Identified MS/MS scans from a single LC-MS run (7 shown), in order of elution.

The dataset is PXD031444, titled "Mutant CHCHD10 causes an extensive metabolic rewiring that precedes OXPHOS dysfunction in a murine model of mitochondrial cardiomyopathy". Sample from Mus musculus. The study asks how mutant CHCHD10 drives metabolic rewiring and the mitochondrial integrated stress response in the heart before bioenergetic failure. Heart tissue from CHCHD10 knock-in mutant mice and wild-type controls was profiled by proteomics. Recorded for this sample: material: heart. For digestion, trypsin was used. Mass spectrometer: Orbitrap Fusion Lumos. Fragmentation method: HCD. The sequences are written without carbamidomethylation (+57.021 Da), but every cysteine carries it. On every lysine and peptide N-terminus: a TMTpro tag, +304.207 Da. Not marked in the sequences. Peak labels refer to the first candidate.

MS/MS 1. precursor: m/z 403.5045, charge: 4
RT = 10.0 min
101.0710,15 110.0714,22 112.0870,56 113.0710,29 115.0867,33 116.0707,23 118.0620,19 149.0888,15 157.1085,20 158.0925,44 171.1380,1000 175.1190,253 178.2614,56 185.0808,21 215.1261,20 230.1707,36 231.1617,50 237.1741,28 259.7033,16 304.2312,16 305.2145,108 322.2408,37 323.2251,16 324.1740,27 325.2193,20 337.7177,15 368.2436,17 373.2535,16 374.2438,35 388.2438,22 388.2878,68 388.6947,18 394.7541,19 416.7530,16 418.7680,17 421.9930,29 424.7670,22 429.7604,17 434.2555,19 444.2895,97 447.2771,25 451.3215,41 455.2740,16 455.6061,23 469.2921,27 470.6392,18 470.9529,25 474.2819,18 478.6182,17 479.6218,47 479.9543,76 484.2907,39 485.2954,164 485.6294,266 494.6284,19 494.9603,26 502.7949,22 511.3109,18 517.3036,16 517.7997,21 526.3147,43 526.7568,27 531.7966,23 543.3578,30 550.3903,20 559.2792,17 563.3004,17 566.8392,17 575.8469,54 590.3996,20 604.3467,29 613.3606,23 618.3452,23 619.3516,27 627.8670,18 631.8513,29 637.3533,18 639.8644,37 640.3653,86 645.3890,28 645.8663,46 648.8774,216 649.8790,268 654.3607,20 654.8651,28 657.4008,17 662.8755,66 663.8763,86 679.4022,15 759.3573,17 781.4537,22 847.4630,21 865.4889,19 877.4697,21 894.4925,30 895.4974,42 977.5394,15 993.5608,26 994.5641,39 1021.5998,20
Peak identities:
- 175.1190: y1
- 368.2436: y3++
- 418.7680: y4++
- 469.2921: y5++
- 526.3147: y6++
- 575.8469: y7++
- 231.1617: b1++
- 337.7177: b3++
- 388.2438: b4++
- 502.7949: b6++
- 157.1085: y1-H2O
- 158.0925: y1-NH3
- 590.3996: y2-NH3
- 517.3036: y6-H2O++
- 517.7997: y6-NH3++
- 566.8392: y7-H2O++
- 543.3578: b2-NH3
- 657.4008: b3-NH3
- 429.7604: b5-H2O++
- 101.0710: immonium Q
- 112.0870: immonium R-NH3
- 305.2145: cleaved tag
Rank 1: RVNTTQKR (0.90)
Modified residues: only the fixed ones; Molecular formula: C56[13C]14H125N19[15N]4O19; Mass error: +1.0 ppm; Backbone bonds with an ion: 7 of 7; Protein's organism: Mus musculus; Observed mass: 1609.989 Da; Order not fixed by the main ion series: none

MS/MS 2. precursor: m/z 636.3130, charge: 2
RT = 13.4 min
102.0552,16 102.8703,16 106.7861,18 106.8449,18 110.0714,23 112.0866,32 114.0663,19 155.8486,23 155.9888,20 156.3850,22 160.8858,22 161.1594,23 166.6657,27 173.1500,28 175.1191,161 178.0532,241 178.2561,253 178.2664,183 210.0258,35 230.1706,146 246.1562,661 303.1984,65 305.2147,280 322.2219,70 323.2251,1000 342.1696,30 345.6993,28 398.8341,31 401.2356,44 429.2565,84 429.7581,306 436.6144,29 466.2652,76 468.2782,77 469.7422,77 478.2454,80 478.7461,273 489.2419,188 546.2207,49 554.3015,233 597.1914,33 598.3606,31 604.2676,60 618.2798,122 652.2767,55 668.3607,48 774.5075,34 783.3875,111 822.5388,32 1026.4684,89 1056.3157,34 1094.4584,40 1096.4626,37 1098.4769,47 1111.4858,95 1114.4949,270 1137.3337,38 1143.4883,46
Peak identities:
- 175.1191: y1
- 246.1562: y2
- 489.2419: y4
- 604.2676: y5
- 468.2782: b1
- 668.3607: b3
- 783.3875: b4
- 1026.4684: b6
- 102.0552: immonium E
- 112.0866: immonium R-NH3
- 305.2147: cleaved tag
Rank 1: YAEDQDAR (0.99)
Modified residues: only the fixed ones; Molecular formula: C47[13C]7H83N13[15N]2O20; Mass error: +0.0 ppm; Backbone bonds with an ion: 5 of 7; Protein's organism: Mus musculus; Observed mass: 1270.611 Da; Order not fixed by the main ion series: A2-E3, Q5-D6

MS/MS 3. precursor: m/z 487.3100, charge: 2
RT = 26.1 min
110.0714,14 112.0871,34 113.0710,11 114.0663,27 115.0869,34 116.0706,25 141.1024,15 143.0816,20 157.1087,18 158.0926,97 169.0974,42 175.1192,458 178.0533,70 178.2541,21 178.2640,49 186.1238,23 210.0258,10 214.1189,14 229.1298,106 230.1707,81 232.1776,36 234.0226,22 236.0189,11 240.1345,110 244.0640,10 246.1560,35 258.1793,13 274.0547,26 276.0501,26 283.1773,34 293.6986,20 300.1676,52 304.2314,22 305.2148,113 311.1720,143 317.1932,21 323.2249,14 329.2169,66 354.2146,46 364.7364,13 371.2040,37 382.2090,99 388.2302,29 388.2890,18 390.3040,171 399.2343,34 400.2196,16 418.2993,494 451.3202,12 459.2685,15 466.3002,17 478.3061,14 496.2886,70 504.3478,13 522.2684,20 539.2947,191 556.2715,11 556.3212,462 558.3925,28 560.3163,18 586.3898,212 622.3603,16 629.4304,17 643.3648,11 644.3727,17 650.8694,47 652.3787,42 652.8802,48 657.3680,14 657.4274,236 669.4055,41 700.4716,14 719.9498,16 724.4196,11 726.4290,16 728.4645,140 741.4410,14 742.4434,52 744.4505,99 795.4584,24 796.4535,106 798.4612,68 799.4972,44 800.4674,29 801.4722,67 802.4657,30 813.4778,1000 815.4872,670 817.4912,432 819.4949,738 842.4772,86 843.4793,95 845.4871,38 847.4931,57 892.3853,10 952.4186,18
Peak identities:
- 175.1192: y1
- 246.1560: y2
- 317.1932: y3
- 388.2302: y4
- 459.2685: y5
- 556.3212: y6
- 418.2993: b1
- 586.3898: b3
- 657.4274: b4
- 728.4645: b5
- 799.4972: b6
- 157.1087: y1-H2O
- 158.0926: y1-NH3
- 229.1298: y2-NH3
- 300.1676: y3-NH3
- 371.2040: y4-NH3
- 539.2947: y6-NH3
- 390.3040: a1
- 558.3925: a3
- 629.4304: a4
- 700.4716: a5
- 478.3061: precursor-H2O++
- 214.1189: AAA internal
- 240.1345: PAA internal
- 311.1720: PAAA internal
- 382.2090: PAAAA internal
- 112.0871: immonium R-NH3
- 305.2148: cleaved tag
Rank 1: LPAAAAR (0.99)
Modified residues: only the fixed ones; Molecular formula: C37[13C]7H77N11[15N]2O11; Mass error: +1.4 ppm; Backbone bonds with an ion: 6 of 6; Protein's organism: Mus musculus; Observed mass: 972.605 Da; Order not fixed by the main ion series: none

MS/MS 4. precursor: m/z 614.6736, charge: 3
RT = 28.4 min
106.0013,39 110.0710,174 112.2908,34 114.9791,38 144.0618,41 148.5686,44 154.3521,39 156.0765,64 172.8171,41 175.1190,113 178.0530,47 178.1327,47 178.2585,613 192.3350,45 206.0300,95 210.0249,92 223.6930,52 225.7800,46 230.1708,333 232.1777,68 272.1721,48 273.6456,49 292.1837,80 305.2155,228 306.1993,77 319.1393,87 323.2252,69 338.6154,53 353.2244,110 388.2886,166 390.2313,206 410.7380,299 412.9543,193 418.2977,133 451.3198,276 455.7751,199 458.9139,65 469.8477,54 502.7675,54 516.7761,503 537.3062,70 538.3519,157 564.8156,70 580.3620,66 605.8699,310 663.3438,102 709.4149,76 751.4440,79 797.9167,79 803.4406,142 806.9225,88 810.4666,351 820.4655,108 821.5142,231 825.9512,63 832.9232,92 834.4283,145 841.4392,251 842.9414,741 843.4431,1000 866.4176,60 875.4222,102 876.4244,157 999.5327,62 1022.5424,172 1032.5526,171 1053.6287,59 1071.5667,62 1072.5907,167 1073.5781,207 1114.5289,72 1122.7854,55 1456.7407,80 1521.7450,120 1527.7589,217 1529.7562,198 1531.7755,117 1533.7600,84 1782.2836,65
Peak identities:
- 451.3198: y1
- 538.3519: y2
- 709.4149: y4
- 810.4666: y5
- 1022.5424: y7
- 418.2977: b1
- 353.2244: b3++
- 820.4655: b4
- 410.7380: b4++
- 1032.5526: b6
- 516.7761: b6++
- 502.7675: y7-H2O++
- 803.4406: b4-NH3
- 305.2155: cleaved tag
Rank 1: IMRDPDTGNSK (0.99)
Modified residues: only the fixed ones; Molecular formula: C65[13C]14H134N18[15N]4O25S; Mass error: +1.5 ppm; Backbone bonds with an ion: 7 of 10; Protein's organism: Mus musculus; Observed mass: 1840.999 Da; Order not fixed by the main ion series: M2-R3, P5-D6, G8-N9

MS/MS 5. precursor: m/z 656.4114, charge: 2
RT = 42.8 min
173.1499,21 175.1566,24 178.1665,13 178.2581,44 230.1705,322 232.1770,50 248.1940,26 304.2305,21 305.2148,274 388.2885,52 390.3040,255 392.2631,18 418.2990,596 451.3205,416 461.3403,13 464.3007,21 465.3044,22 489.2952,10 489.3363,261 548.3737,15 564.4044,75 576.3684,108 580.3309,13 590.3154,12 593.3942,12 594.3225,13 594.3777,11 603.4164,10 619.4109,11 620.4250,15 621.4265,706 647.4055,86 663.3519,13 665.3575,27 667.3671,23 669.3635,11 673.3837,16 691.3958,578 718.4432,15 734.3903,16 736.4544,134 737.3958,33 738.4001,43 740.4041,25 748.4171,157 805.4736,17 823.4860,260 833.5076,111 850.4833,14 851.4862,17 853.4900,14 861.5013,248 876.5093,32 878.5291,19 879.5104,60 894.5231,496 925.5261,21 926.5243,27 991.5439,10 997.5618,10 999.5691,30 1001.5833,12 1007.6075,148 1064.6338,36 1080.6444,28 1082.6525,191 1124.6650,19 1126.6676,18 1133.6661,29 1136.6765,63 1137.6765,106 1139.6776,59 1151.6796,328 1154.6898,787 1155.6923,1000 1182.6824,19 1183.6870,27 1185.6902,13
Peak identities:
- 451.3205: y1
- 564.4044: y2
- 621.4265: y3
- 736.4544: y4
- 823.4860: y5
- 894.5231: y6
- 418.2990: b1
- 489.3363: b2
- 576.3684: b3
- 691.3958: b4
- 748.4171: b5
- 861.5013: b6
- 603.4164: y3-H2O
- 718.4432: y4-H2O
- 805.4736: y5-H2O
- 876.5093: y6-H2O
- 673.3837: b4-H2O
- 390.3040: a1
- 461.3403: a2
- 548.3737: a3
- 833.5076: a6
- 647.4055: precursor-H2O++
- 305.2148: cleaved tag
Rank 1: IASDGLK (0.99)
Modified residues: only the fixed ones; Molecular formula: C46[13C]14H104N10[15N]4O17; Mass error: +2.1 ppm; Backbone bonds with an ion: 6 of 6; Observed mass: 1310.808 Da; Order not fixed by the main ion series: none

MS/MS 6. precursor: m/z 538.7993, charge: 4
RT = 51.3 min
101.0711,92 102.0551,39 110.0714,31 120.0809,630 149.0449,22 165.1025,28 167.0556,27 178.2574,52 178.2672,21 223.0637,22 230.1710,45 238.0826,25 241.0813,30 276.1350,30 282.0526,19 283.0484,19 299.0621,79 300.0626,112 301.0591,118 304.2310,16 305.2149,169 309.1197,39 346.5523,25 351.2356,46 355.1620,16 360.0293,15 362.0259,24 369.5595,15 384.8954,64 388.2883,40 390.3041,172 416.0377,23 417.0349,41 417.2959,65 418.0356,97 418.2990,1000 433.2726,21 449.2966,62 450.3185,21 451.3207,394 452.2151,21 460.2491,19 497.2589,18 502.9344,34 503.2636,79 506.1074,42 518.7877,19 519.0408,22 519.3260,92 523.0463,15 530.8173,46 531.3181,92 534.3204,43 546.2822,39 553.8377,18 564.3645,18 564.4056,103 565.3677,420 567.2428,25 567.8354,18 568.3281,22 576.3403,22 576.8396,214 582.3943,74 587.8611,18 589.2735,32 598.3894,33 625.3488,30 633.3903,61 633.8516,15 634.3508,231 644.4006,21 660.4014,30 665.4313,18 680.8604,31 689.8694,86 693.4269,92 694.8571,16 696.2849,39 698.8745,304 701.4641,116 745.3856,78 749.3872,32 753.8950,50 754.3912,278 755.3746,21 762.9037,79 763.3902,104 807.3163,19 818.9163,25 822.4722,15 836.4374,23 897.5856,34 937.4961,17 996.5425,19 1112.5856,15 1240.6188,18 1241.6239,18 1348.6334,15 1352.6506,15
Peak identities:
- 451.3207: y1
- 564.4056: y2
- 701.4641: y3
- 351.2356: y3++
- 897.5856: y5
- 449.2966: y5++
- 418.2990: b1
- 565.3677: b2
- 693.4269: b3
- 822.4722: b4
- 937.4961: b5
- 1352.6506: b9
- 390.3041: a1
- 665.4313: a3
- 276.1350: FQ internal
- 101.0711: immonium Q
- 102.0551: immonium E
- 110.0714: immonium H
- 120.0809: immonium F
- 305.2149: cleaved tag
Rank 1: LFQEDNGM[Oxidation]PVHLK (0.99)
Modified residues: oxidation on M8; Molecular formula: C84[13C]14H156N20[15N]4O27S; Mass error: +1.7 ppm; Backbone bonds with an ion: 10 of 12; Protein's organism: Mus musculus; Observed mass: 2151.168 Da; Order not fixed by the main ion series: N6-M8

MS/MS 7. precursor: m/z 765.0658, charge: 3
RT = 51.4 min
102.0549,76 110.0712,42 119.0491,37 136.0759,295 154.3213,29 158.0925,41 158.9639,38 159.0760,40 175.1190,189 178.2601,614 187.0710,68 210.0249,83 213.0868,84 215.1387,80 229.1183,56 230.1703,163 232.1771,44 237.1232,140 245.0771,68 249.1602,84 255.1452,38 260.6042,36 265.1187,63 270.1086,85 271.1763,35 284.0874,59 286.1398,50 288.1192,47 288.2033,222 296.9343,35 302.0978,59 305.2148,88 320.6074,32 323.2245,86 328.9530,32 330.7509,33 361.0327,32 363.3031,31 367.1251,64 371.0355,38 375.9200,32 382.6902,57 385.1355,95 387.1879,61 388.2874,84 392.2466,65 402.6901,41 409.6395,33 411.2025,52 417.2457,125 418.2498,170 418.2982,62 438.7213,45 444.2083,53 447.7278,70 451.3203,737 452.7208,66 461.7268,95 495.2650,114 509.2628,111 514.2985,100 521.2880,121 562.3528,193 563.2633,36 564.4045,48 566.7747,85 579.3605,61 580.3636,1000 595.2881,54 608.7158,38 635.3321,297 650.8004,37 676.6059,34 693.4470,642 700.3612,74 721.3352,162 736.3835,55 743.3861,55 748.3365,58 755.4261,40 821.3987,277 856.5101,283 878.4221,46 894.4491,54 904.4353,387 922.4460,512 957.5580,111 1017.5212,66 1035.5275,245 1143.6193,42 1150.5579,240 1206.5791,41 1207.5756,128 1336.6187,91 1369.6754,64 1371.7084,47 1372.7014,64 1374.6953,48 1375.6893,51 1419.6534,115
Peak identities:
- 451.3203: y1
- 580.3636: y2
- 693.4470: y3
- 856.5101: y4
- 957.5580: y5
- 1143.6193: y7
- 392.2466: b1
- 521.2880: b2
- 635.3321: b3
- 821.3987: b5
- 922.4460: b6
- 1035.5275: b7
- 1150.5579: b8
- 1207.5756: b9
- 1336.6187: b10
- 562.3528: y2-H2O
- 904.4353: b6-H2O
- 1017.5212: b7-H2O
- 1419.6534: b11-H2O
- 894.4491: a6
- 159.0760: GT internal
- 187.0710: EG internal
- 215.1387: TL internal
- 229.1183: LD internal
- 237.1232: TY-CO internal
- 265.1187: TY internal
- 270.1086: EGT-H2O internal
- 284.0874: DGE-H2O internal
- 286.1398: LDG internal
- 288.1192: EGT internal
- 302.0978: DGE internal
- 387.1879: GTLD internal
- 102.0549: immonium E
- 136.0759: immonium Y
- 305.2148: cleaved tag
Rank 1: SENEGTLDGETYIEK (0.99)
Modified residues: only the fixed ones; Molecular formula: C86[13C]14H159N19[15N]4O37; Mass error: +6.0 ppm; Backbone bonds with an ion: 13 of 14; Protein's organism: Mus musculus; Observed mass: 2292.176 Da; Order not fixed by the main ion series: E4-G5